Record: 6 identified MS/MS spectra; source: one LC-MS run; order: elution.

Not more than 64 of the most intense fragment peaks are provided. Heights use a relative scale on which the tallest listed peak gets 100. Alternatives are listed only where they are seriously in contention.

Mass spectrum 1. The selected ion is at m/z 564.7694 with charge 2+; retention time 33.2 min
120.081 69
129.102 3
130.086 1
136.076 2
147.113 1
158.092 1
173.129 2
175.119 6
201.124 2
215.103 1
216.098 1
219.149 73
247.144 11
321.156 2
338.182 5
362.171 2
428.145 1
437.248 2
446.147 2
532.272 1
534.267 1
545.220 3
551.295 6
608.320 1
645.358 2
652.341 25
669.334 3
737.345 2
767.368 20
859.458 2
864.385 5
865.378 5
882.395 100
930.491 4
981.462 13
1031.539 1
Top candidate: FVDDTNVYR
Confidence: almost certain, 99%
Modifications: none
Elemental formula: C50H73N13O17
Calculated mass: 1127.5247 Da
Species: Homo sapiens
Measured neutral mass: 1127.524 Da
Peaks accounted for: 175.119 [y1], 338.182 [y2], 437.248 [y3], 551.295 [y4], 652.341 [y5], 767.368 [y6], 882.395 [y7], 981.462 [y8], 247.144 [b2], 362.171 [b3], 158.092 [y1-NH3], 321.156 [y2-NH3], 534.267 [y4-NH3], 864.385 [y7-H2O], 219.149 [a2], 215.103 [VD internal], 216.098 [TN internal], 120.081 [imm(F)], 136.076 [imm(Y)]

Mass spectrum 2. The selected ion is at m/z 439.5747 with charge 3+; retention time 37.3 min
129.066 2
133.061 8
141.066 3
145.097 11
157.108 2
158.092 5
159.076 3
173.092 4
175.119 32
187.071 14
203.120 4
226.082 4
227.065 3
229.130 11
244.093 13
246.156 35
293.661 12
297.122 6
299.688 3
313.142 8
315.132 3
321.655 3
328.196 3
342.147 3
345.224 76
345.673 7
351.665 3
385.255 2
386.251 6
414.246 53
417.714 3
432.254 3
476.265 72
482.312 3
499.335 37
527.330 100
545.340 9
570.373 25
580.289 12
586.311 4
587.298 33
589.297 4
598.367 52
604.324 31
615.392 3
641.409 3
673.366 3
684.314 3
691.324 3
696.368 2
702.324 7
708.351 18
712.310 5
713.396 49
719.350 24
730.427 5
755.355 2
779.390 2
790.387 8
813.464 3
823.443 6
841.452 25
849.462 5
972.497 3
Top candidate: RLSGLADQMVAR
Confidence: almost certain, 99%
Modifications: none
Elemental formula: C54H97N19O17S
Calculated mass: 1315.7031 Da
Species: Homo sapiens
Measured neutral mass: 1315.702 Da
Peaks accounted for: 175.119 [y1], 246.156 [y2], 345.224 [y3], 476.265 [y4], 604.324 [y5], 719.350 [y6], 790.387 [y7], 414.246 [b4], 527.330 [b5], 598.367 [b6], 299.688 [b6^2+], 713.396 [b7], 841.452 [b8], 972.497 [b9], 157.108 [y1-H2O], 158.092 [y1-NH3], 229.130 [y2-NH3], 328.196 [y3-NH3], 587.298 [y5-NH3], 702.324 [y6-NH3], 351.665 [y6-NH3^2+], 696.368 [b7-NH3], 823.443 [b8-H2O], 386.251 [a4], 499.335 [a5], 570.373 [a6], 813.464 [a8], 159.076 [AD-CO internal], 187.071 [AD internal], 244.093 [DQ internal], 315.132 [ADQ internal]

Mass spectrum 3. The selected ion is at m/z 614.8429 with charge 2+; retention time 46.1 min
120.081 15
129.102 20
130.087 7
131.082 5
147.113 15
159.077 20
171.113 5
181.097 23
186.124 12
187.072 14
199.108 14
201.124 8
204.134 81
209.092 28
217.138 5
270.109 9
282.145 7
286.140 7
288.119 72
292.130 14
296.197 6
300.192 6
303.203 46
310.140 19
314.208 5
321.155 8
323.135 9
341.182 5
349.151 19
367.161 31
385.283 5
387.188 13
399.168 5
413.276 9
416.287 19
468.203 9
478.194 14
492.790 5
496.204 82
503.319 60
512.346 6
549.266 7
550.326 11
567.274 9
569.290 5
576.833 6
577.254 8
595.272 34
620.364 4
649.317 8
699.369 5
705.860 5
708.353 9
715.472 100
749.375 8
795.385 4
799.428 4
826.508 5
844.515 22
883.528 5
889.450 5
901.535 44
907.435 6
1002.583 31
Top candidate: EPTGEVLSLVGK
Confidence: almost certain, 99%
Modifications: none
Elemental formula: C54H93N13O19
Calculated mass: 1227.6711 Da
Species: Homo sapiens
Measured neutral mass: 1227.671 Da
Peaks accounted for: 147.113 [y1], 204.134 [y2], 303.203 [y3], 416.287 [y4], 503.319 [y5], 715.472 [y7], 844.515 [y8], 901.535 [y9], 1002.583 [y10], 550.326 [y11^2+], 129.102 [y1-H2O], 130.087 [y1-NH3], 186.124 [y2-H2O], 300.192 [y6-NH3^2+], 826.508 [y8-H2O], 883.528 [y9-H2O], 492.790 [y10-H2O^2+], 209.092 [b2-H2O], 310.140 [b3-H2O], 367.161 [b4-H2O], 496.204 [b5-H2O], 595.272 [b6-H2O], 708.353 [b7-H2O], 795.385 [b8-H2O], 199.108 [a2], 131.082 [TG-CO internal], 159.077 [TG internal], 187.072 [GE internal], 201.124 [LS internal], 270.109 [TGE-H2O internal], 286.140 [GEV internal], 288.119 [TGE internal], 296.197 [LSL-H2O internal], 314.208 [LSL internal], 387.188 [TGEV internal], 413.276 [VLSL internal]

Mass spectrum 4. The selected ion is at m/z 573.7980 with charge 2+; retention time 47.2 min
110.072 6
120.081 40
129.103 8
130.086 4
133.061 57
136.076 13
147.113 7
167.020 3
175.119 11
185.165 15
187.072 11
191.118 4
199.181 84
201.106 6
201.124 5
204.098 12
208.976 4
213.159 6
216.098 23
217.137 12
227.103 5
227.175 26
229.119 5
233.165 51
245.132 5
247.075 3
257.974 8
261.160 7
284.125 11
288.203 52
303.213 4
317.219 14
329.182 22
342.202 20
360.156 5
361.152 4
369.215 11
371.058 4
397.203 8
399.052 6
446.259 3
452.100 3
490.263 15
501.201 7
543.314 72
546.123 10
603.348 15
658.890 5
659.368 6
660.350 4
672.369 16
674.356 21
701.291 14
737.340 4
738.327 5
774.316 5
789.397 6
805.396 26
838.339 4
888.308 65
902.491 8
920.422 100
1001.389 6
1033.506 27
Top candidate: ILDMMPEGIK
Confidence: almost certain, 99%
Modifications: none
Elemental formula: C50H87N11O15S2
Calculated mass: 1145.5825 Da
Species: Homo sapiens
Measured neutral mass: 1145.581 Da
Peaks accounted for: 147.113 [y1], 317.219 [y3], 446.259 [y4], 543.314 [y5], 674.356 [y6], 805.396 [y7], 920.422 [y8], 1033.506 [y9], 227.175 [b2], 342.202 [b3], 129.103 [y1-H2O], 130.086 [y1-NH3], 199.181 [a2], 284.125 [PEG internal], 360.156 [LDM internal]

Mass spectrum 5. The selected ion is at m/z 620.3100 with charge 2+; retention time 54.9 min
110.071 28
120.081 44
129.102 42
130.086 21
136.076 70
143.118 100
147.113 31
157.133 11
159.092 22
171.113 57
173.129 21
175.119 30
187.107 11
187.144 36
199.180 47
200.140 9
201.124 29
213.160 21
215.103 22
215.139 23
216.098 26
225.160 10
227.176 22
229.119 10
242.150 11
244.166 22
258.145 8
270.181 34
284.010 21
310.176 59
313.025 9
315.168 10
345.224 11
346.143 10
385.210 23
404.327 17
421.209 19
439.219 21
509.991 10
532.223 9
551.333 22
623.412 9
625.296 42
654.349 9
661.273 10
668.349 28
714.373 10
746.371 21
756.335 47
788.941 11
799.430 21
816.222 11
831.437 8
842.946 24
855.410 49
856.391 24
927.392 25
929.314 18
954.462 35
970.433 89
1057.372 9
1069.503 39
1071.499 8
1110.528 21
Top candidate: GLVDVMWEYK
Confidence: almost certain, 99%
Modifications: none
Elemental formula: C58H86N12O16S
Calculated mass: 1238.6005 Da
Species: Homo sapiens
Measured neutral mass: 1238.605 Da
Peaks accounted for: 147.113 [y1], 310.176 [y2], 439.219 [y3], 625.296 [y4], 756.335 [y5], 855.410 [y6], 970.433 [y7], 1069.503 [y8], 171.113 [b2], 270.181 [b3], 385.210 [b4], 129.102 [y1-H2O], 130.086 [y1-NH3], 421.209 [y3-H2O], 143.118 [a2], 187.107 [VD-CO internal], 213.160 [LV internal], 215.103 [VD internal], 346.143 [DVM internal], 532.223 [DVMW internal], 136.076 [imm(Y)], 159.092 [imm(W)]

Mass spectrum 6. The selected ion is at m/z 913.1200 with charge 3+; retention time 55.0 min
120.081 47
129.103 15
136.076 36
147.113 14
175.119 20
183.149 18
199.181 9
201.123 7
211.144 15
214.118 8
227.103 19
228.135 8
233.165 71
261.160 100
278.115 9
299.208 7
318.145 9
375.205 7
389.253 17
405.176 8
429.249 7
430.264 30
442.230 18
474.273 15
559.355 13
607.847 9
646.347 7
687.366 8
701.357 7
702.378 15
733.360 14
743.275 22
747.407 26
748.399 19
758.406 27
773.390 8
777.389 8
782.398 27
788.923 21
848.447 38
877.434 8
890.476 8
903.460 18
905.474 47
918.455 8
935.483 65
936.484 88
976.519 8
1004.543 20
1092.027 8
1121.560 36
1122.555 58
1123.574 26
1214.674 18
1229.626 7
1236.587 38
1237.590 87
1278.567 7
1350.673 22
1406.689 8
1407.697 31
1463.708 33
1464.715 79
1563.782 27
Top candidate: (+43.01)-NSGADEIGKLFVGGLDWSTTQETLR
Confidence: highly likely, 90%
Modifications: carbamylation on the N-terminus
Elemental formula: C118H185N33O42
Calculated mass: 2736.3355 Da
Species: Homo sapiens
Measured neutral mass: 2736.338 Da
Peaks accounted for: 175.119 [y1], 389.253 [y3], 646.347 [y5], 747.407 [y6], 848.447 [y7], 935.483 [y8], 1121.560 [y9], 1236.587 [y10], 1406.689 [y12], 1463.708 [y13], 1004.543 [y18^2+], 918.455 [y8-NH3], 773.390 [y14-NH3^2+], 903.460 [y16-NH3^2+], 214.118 [VGG internal], 228.135 [GGL internal], 299.208 [IGK internal], 120.081 [imm(F)]

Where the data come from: Origin (species): Homo sapiens. The peptide ions were fragmented by HCD.